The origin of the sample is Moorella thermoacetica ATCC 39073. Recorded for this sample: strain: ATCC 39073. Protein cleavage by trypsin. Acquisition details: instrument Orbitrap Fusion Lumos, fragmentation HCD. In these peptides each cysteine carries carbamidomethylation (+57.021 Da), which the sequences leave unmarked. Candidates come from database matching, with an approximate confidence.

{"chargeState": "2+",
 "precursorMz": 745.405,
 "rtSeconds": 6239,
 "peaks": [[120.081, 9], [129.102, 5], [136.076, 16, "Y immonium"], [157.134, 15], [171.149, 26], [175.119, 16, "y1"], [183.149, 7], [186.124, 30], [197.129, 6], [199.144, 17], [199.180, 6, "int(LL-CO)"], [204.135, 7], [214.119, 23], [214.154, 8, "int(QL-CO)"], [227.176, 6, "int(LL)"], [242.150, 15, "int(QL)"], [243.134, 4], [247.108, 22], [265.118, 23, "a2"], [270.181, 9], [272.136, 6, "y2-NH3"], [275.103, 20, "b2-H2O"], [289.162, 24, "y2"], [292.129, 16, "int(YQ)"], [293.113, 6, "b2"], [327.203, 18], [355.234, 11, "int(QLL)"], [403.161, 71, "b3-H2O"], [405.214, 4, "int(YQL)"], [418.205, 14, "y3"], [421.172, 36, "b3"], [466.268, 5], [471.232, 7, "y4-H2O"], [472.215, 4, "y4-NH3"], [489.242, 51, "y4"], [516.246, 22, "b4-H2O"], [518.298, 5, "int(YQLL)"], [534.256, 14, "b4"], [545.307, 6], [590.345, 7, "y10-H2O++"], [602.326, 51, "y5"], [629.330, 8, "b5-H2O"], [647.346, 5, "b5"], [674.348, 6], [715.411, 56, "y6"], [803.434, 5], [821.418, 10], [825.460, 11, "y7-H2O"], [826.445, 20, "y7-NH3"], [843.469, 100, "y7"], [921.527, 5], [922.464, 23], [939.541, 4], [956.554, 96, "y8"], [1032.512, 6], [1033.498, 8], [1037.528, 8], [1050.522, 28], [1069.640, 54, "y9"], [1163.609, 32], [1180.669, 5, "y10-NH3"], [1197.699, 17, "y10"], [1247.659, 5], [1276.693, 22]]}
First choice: EYQLLQLLAENR (almost certain, 99%)
Molecular formula: C66H108N18O21; Calculated mass: 1488.7936 Da; Explained intensity: 69%; Neutral mass: 1488.795 Da; Residues whose order the peaks leave open: E1-Y2